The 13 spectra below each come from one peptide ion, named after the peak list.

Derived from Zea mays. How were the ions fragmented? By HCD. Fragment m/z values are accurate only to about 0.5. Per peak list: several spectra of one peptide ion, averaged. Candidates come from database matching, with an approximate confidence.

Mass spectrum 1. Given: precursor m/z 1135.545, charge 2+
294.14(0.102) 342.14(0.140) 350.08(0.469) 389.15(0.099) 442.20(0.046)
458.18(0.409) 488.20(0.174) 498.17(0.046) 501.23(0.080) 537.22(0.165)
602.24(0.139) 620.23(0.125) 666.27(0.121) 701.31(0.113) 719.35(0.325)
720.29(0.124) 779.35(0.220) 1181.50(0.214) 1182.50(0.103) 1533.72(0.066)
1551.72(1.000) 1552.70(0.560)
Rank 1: SVYVGNVPSSVSEADLENEFK
Chance of being right: 90%
Chemical formula: C99H152N24O37
Fragment assignments:
y14 1551.72
y14 isotope 1552.70
b3 350.08
b7 719.35
y6 779.35
y10 1181.50
b5-H2O 488.20
y4 537.22
b6-H2O 602.24
b6 620.23
b7 isotope 720.29
y5 666.27
b7-H2O 701.31
y10 isotope 1182.50
y2 294.14
y14-H2O 1533.72

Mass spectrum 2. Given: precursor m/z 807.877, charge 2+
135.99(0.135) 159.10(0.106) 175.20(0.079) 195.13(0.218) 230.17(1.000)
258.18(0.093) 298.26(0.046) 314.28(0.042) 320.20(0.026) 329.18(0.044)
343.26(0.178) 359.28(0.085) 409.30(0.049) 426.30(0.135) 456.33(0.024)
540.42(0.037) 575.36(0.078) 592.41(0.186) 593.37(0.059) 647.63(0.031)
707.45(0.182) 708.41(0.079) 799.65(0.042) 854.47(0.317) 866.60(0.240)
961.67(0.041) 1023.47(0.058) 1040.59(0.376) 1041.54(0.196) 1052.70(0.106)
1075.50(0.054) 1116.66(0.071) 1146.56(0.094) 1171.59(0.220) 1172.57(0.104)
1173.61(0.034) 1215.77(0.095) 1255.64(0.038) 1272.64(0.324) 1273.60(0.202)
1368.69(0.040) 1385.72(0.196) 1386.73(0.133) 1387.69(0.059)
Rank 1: TQITMWFDNTETK
Chance of being right: 99%
Chemical formula: C71H107N17O24S
Fragment assignments:
b2 230.17
y8 1040.59
y10 1272.64
y7 854.47
y9 1171.59
y10 isotope 1273.60
y8 isotope 1041.54
y11 1385.72
y5 592.41
y6 707.45
b3 343.26
b4-H2O 426.30
y11 isotope 1386.73
Imm-W 159.10
y9 isotope 1172.57
y3-H2O 359.28
y6 isotope 708.41
y5 isotope 593.37
y11-NH3 1368.69
y10-NH3 1255.64

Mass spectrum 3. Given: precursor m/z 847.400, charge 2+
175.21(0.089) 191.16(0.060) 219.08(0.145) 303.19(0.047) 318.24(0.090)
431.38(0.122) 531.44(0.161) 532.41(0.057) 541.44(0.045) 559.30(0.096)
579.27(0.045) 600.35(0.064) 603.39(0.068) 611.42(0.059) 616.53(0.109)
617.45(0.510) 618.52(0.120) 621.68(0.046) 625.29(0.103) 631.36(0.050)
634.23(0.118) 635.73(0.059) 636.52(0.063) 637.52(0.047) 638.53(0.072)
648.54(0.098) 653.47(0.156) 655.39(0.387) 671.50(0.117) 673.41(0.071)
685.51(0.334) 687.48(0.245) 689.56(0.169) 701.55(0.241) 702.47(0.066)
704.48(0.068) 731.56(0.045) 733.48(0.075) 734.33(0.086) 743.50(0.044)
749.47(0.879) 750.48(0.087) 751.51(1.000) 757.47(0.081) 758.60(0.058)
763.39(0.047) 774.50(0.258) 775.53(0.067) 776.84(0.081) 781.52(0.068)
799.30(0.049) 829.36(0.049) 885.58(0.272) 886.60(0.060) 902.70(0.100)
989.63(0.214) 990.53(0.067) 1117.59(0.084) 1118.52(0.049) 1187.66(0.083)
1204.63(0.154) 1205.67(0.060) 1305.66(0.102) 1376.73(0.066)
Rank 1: SMVATSQSQSQQQQR
Chance of being right: 99%
Chemical formula: C65H112N24O27S
Fragment assignments:
y7-NH3 885.58
y6 774.50
y5 687.48
y8 989.63
y11++ 653.47
y10 1204.63
b2 219.08
y3 431.38
y11 1305.66
y7 or b9-H2O 902.70
y4 or b6-H2O 559.30
b3 318.24
y1 175.21
y9 1117.59
y10-NH3 1187.66
y6-NH3 757.47
y12 1376.73
a2 191.16
y10 isotope 1205.67
y7-NH3 isotope 886.60
y2 303.19
y4-H2O 541.44

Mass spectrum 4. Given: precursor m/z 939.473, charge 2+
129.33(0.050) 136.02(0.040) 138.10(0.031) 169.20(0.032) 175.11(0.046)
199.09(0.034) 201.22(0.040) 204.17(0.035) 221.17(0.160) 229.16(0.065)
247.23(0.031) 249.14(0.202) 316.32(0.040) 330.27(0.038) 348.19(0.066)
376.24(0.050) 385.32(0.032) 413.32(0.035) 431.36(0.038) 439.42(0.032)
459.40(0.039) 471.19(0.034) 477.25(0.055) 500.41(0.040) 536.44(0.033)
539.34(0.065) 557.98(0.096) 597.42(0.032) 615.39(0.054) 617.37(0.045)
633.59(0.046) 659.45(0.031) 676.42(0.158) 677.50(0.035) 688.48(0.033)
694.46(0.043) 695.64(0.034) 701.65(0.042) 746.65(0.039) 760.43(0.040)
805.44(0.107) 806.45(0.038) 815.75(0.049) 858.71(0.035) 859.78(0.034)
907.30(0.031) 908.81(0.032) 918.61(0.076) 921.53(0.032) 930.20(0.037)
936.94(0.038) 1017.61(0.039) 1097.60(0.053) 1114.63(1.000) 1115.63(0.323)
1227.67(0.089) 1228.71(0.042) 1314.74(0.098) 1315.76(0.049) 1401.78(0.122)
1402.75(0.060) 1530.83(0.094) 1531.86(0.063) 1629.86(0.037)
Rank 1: TFVESSLPVIEHYNSR
Chance of being right: 99%
Chemical formula: C84H128N22O27
Fragment assignments:
y9 1114.63
y9 isotope 1115.63
b2 249.14
a2 221.17
y5 676.42
y12 1401.78
y6 805.44
y11 1314.74
y9++ 557.98
y13 1530.83
y10 1227.67
y7 918.61
b3 348.19
y4 539.34
y13 isotope 1531.86
y12 isotope 1402.75
b4 477.25
y9-NH3 1097.60
y3 376.24
y11 isotope 1315.76
y1 175.11
y10 isotope 1228.71
y12++ 701.65
Imm-Y 136.02
y8 1017.61
b4-H2O 459.40
y6 isotope 806.45
b3-H2O 330.27
y14 1629.86
y5 isotope 677.50
a5 536.44

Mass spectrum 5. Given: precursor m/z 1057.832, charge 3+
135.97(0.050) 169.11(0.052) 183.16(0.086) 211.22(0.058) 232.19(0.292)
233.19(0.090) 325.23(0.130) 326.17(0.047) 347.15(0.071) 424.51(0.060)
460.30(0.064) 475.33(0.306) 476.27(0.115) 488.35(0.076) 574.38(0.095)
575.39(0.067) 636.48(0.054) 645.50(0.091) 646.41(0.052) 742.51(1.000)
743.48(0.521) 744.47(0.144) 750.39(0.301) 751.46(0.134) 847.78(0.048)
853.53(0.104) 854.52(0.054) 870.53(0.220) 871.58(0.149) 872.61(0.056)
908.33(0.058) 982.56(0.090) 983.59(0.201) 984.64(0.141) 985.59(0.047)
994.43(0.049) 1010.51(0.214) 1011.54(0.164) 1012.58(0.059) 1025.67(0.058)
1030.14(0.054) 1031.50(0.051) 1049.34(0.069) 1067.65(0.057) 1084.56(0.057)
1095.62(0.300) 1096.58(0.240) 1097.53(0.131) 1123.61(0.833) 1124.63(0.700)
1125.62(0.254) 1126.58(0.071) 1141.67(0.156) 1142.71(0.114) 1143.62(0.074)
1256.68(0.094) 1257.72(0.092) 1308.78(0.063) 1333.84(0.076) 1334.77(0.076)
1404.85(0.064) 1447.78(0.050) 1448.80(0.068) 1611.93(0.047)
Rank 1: SRDYNNPYLPINYSAM[+15.9949]DGTLQPAVGADGR
Chance of being right: 99%
Chemical formula: C136H207N39O47S
Fragment assignments:
y8 742.51
b9 1123.61
b9 isotope 1124.63
y8 isotope 743.48
y5 475.33
b6 750.39
y2 232.19
y9 870.53
b8 1010.51
y10 983.59
b8 isotope 1011.54
y12 1141.67
y9 isotope 871.58
y10 isotope 984.64
b6 isotope 751.46
y5 isotope 476.27
y12 isotope 1142.71
y9-NH3 853.53
y6 574.38
y13 1256.68
y13 isotope 1257.72
y7 645.50
a8 982.56
b11 1333.84
b11 isotope 1334.77
y3 347.15
b7++ 424.51
y11 1084.56
y11-NH3 1067.65
y9-NH3 isotope 854.52
b5 636.48
b12 1447.78

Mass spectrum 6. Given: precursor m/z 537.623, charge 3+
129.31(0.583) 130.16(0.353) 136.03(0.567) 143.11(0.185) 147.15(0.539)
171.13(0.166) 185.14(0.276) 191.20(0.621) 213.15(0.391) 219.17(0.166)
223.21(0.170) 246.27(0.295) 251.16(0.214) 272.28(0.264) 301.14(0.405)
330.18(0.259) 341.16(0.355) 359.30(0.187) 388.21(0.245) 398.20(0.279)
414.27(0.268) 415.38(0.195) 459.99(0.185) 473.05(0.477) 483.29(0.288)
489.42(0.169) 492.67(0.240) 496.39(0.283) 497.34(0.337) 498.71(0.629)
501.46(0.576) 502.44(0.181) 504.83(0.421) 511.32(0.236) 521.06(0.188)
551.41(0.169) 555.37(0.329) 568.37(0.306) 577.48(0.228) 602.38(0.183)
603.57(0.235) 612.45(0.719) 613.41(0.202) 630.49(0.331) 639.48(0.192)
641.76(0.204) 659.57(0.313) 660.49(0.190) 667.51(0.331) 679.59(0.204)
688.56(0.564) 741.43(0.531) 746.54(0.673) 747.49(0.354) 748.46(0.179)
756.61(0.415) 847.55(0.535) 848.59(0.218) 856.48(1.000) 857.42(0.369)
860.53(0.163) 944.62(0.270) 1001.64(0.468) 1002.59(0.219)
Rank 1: VPDQGLGPTSYHIVK
Chance of being right: 99%
Chemical formula: C73H115N19O22
Fragment assignments:
y6 746.54
y9++ 501.46
Imm-Y 136.03
y1 147.15
y7 847.55
y8++ 473.05
y9 1001.64
y14+++ 504.83
y14++ 756.61
y6 isotope 747.49
b5 497.34
b7 667.51
y5 659.57
y2 246.27
y4 496.39
y8 944.62
y11-H2O++ 577.48
y9 isotope 1002.59
y7 isotope 848.59
y3 359.30

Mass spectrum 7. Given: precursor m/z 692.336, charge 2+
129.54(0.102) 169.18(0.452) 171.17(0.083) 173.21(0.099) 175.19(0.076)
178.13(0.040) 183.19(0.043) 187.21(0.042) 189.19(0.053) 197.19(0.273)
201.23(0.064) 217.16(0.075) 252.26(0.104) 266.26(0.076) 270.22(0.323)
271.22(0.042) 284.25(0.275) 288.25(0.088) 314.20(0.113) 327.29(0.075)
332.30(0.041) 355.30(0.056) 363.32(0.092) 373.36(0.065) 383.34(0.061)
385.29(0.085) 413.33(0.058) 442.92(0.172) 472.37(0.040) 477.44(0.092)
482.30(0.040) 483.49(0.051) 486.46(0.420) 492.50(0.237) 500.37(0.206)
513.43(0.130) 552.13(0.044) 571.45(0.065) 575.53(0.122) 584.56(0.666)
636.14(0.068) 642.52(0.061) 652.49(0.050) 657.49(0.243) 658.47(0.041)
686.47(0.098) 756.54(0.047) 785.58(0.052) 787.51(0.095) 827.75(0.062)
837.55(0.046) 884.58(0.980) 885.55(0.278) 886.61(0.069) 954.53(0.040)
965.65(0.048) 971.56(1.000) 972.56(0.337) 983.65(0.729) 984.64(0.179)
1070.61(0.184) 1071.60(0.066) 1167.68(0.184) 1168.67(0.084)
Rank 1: TDPVSPTWHSTR
Chance of being right: 99%
Chemical formula: C60H90N18O20
Fragment assignments:
y8 971.56
y7 884.58
y10++ 584.56
y8++ 486.46
y8 isotope 972.56
y7 isotope 885.55
y4 or b5 500.37
y10 1167.68
y9 1070.61
y7++ 442.92
y10-H2O++ 575.53
b3 314.20
y5 686.47
y6 787.51
y8-H2O++ 477.44
y3 363.32
a4 385.29
y10 isotope 1168.67
y1 175.19
b2 217.16
y9 isotope 1071.60
b4 413.33
a2 189.19
a5 472.37
y8-NH3 954.53

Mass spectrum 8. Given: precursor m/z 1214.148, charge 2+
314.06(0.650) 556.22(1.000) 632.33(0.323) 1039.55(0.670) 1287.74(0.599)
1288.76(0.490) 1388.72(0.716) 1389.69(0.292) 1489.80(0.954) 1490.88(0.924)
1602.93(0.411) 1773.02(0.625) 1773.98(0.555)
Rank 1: SPELEVLGLTTTFGNVHTALATR
Chance of being right: 90%
Chemical formula: C107H175N29O35
Fragment assignments:
b5 556.22
y14 1489.80
y14 isotope 1490.88
y13 1388.72
y10 or b10 1039.55
b3 314.06
y17 1773.02
y12 1287.74
y17 isotope 1773.98
y12 isotope 1288.76
y15 1602.93
y6 632.33
y13 isotope 1389.69

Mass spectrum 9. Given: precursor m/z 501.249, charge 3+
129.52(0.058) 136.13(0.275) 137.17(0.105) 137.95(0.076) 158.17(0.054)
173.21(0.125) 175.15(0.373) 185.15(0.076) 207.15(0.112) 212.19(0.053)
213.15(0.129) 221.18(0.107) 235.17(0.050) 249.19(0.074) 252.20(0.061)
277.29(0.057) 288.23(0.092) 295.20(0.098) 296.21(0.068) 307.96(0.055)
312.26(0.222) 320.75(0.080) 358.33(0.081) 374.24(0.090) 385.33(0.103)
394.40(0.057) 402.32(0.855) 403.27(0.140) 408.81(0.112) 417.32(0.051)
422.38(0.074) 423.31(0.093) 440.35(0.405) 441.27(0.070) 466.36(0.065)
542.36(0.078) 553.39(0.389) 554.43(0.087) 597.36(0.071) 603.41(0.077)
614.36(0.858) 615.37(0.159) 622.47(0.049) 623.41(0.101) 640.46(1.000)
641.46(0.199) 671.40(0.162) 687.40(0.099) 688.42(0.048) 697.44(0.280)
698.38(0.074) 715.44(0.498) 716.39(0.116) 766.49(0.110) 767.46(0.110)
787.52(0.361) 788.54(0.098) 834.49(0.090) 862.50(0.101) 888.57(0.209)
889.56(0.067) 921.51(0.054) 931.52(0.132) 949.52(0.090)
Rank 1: RMNPDTFSLQHR
Chance of being right: 99%
Chemical formula: C63H100N22O19S
Fragment assignments:
y5 640.46
b5 614.36
b3 402.32
b6 715.44
y3 440.35
y4 553.39
y1 175.15
y6 787.52
b6-H2O 697.44
y2 312.26
y7 888.57
y5 isotope 641.46
b5 isotope 615.37
b3 isotope 403.27
b8-H2O 931.52
b6 isotope 716.39
y6-H2O++ or b3-NH3 385.33
b7 862.50
y5-NH3 623.41
y2-NH3 295.20
y6 isotope 788.54
b2 288.23
b8 949.52
a3 374.24
y4 isotope 554.43
b6++ 358.33
y5++ 320.75
y3-H2O 422.38
b5-NH3 597.36
y3 isotope 441.27
y7 isotope 889.56
b8-H2O++ 466.36
y6++ 394.40
y4++ 277.29
b5++ 307.96
y1-NH3 158.17
y5-H2O 622.47

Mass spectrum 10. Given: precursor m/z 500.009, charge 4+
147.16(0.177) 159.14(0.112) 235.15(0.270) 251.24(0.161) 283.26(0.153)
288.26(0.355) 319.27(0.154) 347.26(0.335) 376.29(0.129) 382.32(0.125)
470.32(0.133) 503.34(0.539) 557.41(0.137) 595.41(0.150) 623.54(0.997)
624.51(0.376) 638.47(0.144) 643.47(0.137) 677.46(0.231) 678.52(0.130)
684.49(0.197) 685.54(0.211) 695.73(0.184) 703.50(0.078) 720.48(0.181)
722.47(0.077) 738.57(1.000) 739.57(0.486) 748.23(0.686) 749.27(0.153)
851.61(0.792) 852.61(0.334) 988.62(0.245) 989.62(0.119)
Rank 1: RM[+15.9949]AQSSAFNHLDHVVIR
Chance of being right: 99%
Chemical formula: C85H137N29O25S
Fragment assignments:
y6 738.57
y5 623.54
y7 851.61
y13++ 748.23
b4 503.34
y6 isotope 739.57
y5 isotope 624.51
y2 288.26
a3 347.26
y7 isotope 852.61
y8 988.62
b6 677.46
y6-H2O or a7 720.48
y12+++ 470.32
b6 isotope 678.52
y8 isotope 989.62

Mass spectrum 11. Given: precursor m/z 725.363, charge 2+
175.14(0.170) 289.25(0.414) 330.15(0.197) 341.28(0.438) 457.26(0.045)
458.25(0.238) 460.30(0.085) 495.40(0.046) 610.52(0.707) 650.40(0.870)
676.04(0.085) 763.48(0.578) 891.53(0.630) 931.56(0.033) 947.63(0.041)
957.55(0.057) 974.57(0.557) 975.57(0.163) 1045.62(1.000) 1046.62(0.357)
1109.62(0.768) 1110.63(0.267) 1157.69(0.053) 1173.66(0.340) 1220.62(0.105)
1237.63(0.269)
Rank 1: VLQAM[+15.9949]QLMTENR
Chance of being right: 99%
Chemical formula: C59H104N18O20S2
Fragment assignments:
y5 650.40
y9 1109.62
y10-H2O++ 610.52
y7 891.53
y6 763.48
b3 341.28
y2 289.25
y10 1237.63
y9 isotope 1110.63
y1 175.14
y10-NH3 1220.62
y11++ 676.04
b8 931.56

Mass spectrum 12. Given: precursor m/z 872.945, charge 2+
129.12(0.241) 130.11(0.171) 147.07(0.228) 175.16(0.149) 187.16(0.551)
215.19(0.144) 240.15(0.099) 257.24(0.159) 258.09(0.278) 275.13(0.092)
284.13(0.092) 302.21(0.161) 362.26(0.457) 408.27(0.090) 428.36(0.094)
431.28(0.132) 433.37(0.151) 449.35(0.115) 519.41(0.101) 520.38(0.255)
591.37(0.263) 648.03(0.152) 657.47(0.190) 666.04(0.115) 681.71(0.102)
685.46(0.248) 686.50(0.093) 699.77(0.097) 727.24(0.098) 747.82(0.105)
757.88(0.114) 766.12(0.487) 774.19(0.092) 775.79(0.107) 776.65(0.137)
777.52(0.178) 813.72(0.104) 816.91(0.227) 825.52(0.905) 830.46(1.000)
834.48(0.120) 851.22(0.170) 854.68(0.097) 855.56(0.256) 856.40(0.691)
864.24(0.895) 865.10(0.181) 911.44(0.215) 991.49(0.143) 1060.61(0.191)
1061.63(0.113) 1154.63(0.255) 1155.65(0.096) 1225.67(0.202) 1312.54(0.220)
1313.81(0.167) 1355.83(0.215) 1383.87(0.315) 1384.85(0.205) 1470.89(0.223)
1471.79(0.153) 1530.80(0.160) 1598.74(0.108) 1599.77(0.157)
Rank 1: TISINRPEGGEASASQK
Chance of being right: 99%
Chemical formula: C71H121N23O28
Fragment assignments:
precursor-H2O++ 864.24
a2 187.16
y15++ 766.12
y3 362.26
b14 1383.87
y6 591.37
b11 1154.63
y5 520.38
b6 685.46
y1-H2O 129.12
y1 147.07
b15 1470.89
b13 or y13-H2O 1312.54
b8 911.44
b14 isotope 1384.85
b12 1225.67
y11 1060.61
a6 657.47
y8 777.52
b3 302.21
y15 1530.80
y2-H2O 257.24
b15 isotope 1471.79
y4 433.37
b2 215.19
y9 834.48
y13++ 666.04
y11 isotope 1061.63
b16 1598.74
b11 isotope 1155.65
b6 isotope 686.50
b3-H2O 284.13
y2 275.13

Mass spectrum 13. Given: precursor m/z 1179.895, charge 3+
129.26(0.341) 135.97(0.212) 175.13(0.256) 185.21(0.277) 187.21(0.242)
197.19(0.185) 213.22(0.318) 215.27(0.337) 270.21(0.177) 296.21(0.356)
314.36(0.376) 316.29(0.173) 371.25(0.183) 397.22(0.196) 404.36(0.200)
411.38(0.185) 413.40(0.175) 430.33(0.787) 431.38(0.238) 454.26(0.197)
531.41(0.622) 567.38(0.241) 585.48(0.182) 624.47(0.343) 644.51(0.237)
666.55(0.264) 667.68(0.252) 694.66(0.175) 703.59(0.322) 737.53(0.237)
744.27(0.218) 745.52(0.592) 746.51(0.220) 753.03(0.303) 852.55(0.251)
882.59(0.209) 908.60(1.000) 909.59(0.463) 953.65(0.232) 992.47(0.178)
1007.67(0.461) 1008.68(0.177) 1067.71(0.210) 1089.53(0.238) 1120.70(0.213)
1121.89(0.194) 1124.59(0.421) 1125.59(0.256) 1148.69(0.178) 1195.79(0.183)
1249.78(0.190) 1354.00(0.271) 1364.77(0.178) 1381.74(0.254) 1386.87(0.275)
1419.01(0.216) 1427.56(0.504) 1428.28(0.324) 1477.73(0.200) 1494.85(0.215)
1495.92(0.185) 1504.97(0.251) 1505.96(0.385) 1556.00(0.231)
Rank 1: VLTLTGVFGTQ[+0.9840]ELHDDGGGC[+57.0215]DDELVYTLTPASR
Chance of being right: 99%
Chemical formula: C152H237N39O56S
Fragment assignments:
y8 908.60
y4 430.33
y5 531.41
y7 745.52
y26++ 1427.56
y8 isotope 909.59
y9 1007.67
y28++ 1505.96
b3 314.36
b3-H2O 296.21
b12++ 624.47
b2 213.22
a2 185.21
y25++ 1354.00
b7-H2O 666.55
y1 175.13
b6-H2O 567.38
y20++ 1089.53
y4 isotope 431.38
y6 644.51
y7 isotope 746.51
y10 1120.70
y11 1249.78
b6 585.48
y12 1364.77
y9 isotope 1008.68
y4-NH3 413.40
y3-NH3 316.29